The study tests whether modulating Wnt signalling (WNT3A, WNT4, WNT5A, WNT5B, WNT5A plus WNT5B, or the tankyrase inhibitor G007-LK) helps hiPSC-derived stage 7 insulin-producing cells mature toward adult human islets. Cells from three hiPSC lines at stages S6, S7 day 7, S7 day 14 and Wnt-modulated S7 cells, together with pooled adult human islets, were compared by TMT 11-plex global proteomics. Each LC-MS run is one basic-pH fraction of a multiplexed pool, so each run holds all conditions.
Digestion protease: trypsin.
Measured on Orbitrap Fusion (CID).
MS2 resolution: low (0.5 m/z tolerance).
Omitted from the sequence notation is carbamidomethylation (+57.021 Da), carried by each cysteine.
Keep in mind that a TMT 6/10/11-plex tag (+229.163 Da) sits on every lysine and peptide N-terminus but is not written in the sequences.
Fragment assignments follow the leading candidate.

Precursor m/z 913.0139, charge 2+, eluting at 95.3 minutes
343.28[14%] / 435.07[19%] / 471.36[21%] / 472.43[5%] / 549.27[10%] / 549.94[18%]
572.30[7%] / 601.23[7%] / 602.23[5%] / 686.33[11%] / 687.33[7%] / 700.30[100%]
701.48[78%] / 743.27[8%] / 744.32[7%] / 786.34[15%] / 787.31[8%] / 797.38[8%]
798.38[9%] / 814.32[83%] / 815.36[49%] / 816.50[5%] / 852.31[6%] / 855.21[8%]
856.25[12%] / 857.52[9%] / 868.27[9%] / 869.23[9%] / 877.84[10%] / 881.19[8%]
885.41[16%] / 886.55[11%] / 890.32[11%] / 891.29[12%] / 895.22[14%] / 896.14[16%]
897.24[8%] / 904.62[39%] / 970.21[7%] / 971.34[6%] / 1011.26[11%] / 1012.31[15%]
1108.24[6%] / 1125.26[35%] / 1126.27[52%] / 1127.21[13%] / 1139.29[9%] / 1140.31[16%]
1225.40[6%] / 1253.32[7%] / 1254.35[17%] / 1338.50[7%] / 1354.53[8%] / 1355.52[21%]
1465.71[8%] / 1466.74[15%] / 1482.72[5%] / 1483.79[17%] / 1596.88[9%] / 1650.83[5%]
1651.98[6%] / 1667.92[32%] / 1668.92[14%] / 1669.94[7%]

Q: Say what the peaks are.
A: y6 (700.30), b6 (814.32), y7 (815.36), b9 (1125.26), b2 (471.36), a7 (885.41), a6 (786.34), b1 (343.28), b4 (686.33), y9 (1011.26), y11 (1139.29), y7-NH3 (798.38), b5 (743.27), b12 (1465.71), y13 (1354.53), y5 (601.23), b3 (572.30), b14 M+1 (1651.98), b2 M+1 (472.43), y7 M+1 (816.50), b14 (1650.83), y14 (1482.72)

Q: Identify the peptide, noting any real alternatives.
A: LQTNGAVPDVLQQGR
Certainty: 98%
Also possible: n/a

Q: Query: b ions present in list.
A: b1, b2, b3, b4, b5, b6, b9, b12 and b14.

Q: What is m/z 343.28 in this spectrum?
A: The annotation at m/z 343.28 is b1, which stands for the first residue (L), charge 1+.

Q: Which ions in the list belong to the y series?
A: y5, y6, y7, y9, y11, y13 and y14.